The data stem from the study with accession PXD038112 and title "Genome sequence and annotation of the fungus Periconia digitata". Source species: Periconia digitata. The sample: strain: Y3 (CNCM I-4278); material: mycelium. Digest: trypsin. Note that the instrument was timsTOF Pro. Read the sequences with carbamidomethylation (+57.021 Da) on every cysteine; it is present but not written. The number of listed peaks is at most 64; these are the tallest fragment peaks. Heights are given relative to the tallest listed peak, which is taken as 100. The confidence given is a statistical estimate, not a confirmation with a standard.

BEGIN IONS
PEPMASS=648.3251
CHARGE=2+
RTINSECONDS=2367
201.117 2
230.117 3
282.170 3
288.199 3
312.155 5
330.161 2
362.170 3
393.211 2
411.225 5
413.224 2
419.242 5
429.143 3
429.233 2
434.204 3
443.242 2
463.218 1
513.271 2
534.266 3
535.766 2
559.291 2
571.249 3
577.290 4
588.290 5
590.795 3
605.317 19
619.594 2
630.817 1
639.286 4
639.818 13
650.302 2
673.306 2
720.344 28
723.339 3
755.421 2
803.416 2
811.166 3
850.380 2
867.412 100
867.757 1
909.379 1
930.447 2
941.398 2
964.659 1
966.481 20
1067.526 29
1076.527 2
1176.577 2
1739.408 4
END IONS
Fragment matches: 288.199 y2 +LR, 419.242 y3 +M, 605.317 y4 +W, 720.344 y5 +D, 867.412 y6 +F, 434.204 y6²⁺, 966.481 y7 +V, 1067.526 y8 +T, 534.266 y8²⁺, 330.161 b3 +EVT, 429.233 b4 +V, 588.290 y4-NH3, 850.380 y6-NH3, 312.155 b3-H2O, 411.225 b4-H2O, 673.306 b6-H2O, 362.170 int(VFD), 463.218 int(TVFD)
Possible peptides:
* EVTVFDWMLR: 0.99
Molecular formula: C60H90N14O16S; Theoretical neutral mass: 1294.6380 Da; Precursor mass error: -1.8 ppm; Share of listed intensity explained: 75%; Bonds covered: 7 of 9; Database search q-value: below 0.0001; From protein: Uncharacterized protein (PDIGIT_LOCUS8243, A0A9W4XRS5); Protein's organism: Periconia digitata; Residues the ladder does not order: E1-V2, L9-R10